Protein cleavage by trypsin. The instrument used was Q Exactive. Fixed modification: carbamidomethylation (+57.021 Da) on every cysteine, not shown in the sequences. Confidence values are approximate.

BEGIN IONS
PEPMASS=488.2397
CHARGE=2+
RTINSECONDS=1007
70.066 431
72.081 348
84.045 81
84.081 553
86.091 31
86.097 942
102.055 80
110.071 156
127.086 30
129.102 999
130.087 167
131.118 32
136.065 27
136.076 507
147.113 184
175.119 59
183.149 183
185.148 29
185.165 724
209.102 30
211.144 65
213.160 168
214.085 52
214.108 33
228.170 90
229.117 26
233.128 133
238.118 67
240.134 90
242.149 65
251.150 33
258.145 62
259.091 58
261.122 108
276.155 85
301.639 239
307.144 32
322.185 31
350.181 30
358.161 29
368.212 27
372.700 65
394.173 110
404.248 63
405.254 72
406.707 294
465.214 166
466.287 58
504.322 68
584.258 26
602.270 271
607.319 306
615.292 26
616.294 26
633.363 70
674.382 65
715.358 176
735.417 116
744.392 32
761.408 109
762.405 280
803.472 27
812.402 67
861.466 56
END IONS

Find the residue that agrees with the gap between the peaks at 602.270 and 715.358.
Between the peaks lies a gap of 113.088, matching leucine or isoleucine (L/I), for which the residue mass is 113.084.

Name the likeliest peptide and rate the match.
YPLHASCK
Certainty: confident, 99%

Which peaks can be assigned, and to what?
  70.066 imm. P
  84.081 imm. K-NH3
  86.097 imm. L/I
  110.071 imm. H
  129.102 y1-H2O+
  130.087 y1-NH3+
  136.076 imm. Y
  147.113 y1+
  183.149 int(PL-CO)
  209.102 int(HA)
  211.144 int(PL)
  233.128 a2+
  251.150 int(LH)
  261.122 b2+
  301.639 y5++
  307.144 y2+
  322.185 int(LHA)
  394.173 y3+
  406.707 y7++
  465.214 y4+
  584.258 y5-H2O+
  602.270 y5+
  715.358 y6+
  812.402 y7+

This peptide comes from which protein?
Uncharacterized protein (DPMN_018846, A0A9D4S6R4), residues 21 to 28 (shared; other genes: 1).